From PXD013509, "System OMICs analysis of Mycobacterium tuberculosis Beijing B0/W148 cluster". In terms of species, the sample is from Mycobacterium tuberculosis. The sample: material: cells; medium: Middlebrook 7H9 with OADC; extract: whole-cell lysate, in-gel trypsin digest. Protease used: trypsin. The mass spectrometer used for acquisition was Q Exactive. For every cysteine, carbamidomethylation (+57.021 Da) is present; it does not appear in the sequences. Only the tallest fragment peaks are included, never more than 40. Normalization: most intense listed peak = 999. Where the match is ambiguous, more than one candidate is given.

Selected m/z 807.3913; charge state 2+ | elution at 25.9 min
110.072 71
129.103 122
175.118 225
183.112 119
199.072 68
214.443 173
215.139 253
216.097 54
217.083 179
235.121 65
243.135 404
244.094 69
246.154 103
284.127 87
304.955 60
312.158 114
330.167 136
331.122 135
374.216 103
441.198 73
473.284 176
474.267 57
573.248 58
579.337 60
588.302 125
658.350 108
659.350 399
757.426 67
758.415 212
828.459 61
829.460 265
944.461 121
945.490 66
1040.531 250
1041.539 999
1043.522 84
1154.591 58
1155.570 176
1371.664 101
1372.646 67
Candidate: IESENPDAVAN(+0.98)VQAR
Probability correct: 95%
Theoretical neutral mass: 1612.7693 Da; Mass error: -0.8 ppm; From protein: Meromycolate extension acyl carrier protein (acpM, P9WQF3); Organism: Mycobacterium tuberculosis
Fragment matches: 175.118 y1, 199.072 int(ES-H2O), 215.139 a2, 216.097 int(EN-CO), 217.083 int(ES), 243.135 b2, 244.094 int(EN), 246.154 y2, 284.127 int(PDA), 312.158 b3-H2O, 330.167 b3, 374.216 y3, 441.198 b4-H2O, 473.284 y4, 573.248 b5, 588.302 y5, 659.350 y6, 758.415 y7, 829.460 y8, 944.461 y9, 1041.539 y10, 1155.570 y11, 1371.664 y13